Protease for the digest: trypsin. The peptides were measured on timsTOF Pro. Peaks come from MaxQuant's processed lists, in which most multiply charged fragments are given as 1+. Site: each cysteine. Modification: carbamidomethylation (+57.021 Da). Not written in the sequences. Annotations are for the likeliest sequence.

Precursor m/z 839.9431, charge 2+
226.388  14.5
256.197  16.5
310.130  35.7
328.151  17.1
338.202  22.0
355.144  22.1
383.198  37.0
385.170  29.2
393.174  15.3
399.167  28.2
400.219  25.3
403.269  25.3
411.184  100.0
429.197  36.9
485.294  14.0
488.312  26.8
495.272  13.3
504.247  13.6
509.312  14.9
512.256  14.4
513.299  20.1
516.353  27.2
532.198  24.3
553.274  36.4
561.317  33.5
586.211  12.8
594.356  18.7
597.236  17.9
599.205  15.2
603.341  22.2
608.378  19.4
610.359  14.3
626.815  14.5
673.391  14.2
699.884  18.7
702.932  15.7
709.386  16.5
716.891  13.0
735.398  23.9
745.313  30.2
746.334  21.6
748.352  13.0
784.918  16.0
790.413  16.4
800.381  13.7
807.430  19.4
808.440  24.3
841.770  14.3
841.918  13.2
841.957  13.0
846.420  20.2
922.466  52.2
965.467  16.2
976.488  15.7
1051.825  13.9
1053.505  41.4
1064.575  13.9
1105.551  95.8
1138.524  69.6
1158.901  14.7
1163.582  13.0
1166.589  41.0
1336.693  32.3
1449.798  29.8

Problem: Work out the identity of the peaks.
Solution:
  488.312 y_4
  603.341 y_5
  807.430 y_7
  922.466 y_8
  1053.505 y_9
  1166.589 y_10
  1336.693 y_12
  1449.798 y_13
  400.219 b_4
  513.299 b_5
  790.413 y_7-17
  716.891 y_13-17^2
  383.198 b_4-17
  608.378 b_6-18

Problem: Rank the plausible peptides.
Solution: TQLGLLMDGFN[Deamidated]SLLR
Match confidence: high, 98%

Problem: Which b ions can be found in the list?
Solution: b4 and b5.

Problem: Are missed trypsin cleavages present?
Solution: None.